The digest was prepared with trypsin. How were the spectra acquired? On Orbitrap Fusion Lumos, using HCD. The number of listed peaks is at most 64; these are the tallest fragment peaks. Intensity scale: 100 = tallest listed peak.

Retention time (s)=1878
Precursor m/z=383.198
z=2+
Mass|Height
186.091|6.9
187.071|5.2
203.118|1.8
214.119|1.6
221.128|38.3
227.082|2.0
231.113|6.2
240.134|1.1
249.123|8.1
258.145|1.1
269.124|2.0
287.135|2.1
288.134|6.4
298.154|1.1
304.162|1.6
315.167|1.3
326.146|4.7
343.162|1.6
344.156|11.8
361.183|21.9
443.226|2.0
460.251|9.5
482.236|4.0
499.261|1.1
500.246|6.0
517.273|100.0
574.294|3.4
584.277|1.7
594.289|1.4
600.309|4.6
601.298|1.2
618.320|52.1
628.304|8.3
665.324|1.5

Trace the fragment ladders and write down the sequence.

Precursor m/z 383.198, charge 2+, neutral mass 764.381 Da.

y fragments, read from the C-terminus, starting with one water and one proton (19.018):
y2 304.162: +285.144 = a gap that could be E + R, or V + W
y3 361.183: +57.021 = G
y4 460.251: +99.068 = V
y5 517.273: +57.022 = G
y6 618.320: +101.047 = T
Remaining mass between the last y ion and MH+: 147.07 = F

Result: FTGVG{285.144}, incomplete where a mass is shown.

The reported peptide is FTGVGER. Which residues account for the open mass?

285.144 = ER (calculated 285.144)
Calculated mass 764.382 Da; observed 764.381 Da.

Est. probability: 0.99
Fragment assignments: 187.071 (internal GE) | 214.119 (internal GVG) | 221.128 (a(2)) | 231.113 (b(2)-H2O) | 240.134 (internal TGV-H2O) | 249.123 (b(2)) | 258.145 (internal TGV) | 287.135 (y(2)-NH3) | 288.134 (b(3)-H2O) | 304.162 (y(2)) | 315.167 (internal TGVG) | 343.162 (internal GVGE) | 344.156 (y(3)-NH3) | 361.183 (y(3)) | 443.226 (y(4)-NH3) | 460.251 (y(4)) | 499.261 (y(5)-H2O) | 500.246 (y(5)-NH3) | 517.273 (y(5)) | 600.309 (y(6)-H2O) | 601.298 (y(6)-NH3) | 618.320 (y(6))